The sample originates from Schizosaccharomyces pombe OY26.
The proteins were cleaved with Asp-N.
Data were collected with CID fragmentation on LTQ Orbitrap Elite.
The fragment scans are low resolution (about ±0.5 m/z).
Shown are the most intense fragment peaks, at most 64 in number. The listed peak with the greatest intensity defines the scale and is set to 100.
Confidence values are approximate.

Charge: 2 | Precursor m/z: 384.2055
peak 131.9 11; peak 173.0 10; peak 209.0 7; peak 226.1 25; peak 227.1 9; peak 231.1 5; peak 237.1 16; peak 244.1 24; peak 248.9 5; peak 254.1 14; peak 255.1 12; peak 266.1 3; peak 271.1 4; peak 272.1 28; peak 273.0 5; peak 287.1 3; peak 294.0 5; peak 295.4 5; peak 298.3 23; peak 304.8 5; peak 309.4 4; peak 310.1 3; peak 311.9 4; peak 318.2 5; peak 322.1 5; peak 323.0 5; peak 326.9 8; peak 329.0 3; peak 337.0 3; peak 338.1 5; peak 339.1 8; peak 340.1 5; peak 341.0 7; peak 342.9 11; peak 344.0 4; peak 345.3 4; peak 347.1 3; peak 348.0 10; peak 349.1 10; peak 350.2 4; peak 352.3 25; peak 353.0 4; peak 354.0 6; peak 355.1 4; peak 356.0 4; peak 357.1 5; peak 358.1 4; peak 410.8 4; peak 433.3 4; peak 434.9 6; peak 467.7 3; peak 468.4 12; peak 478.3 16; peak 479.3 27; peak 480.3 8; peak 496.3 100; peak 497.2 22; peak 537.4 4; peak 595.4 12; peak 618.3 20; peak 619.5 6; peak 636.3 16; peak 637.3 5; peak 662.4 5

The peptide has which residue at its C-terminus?
That is leucine or isoleucine (L/I).

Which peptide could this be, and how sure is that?
DGVQHVL (very high, 99%)

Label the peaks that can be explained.
y1+ 131.9
y2+ 231.1
y4+ 496.3
y5+ 595.4
y5++ 298.3
y6++ 326.9
b2+ 173.0
b3+ 272.1
b6+ 636.3
b3-H2O+ 254.1
b6-H2O+ 618.3
a3+ 244.1
y4+ 13C 497.2
b6-H2O+ 13C 619.5
b6+ 13C 637.3

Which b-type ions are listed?
b2, b3 and b6.

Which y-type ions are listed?
y1, y2, y4, y5 and y6.

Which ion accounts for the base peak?
m/z 496.3, ion y4+, the last 4 residues (QHVL), charge 1+.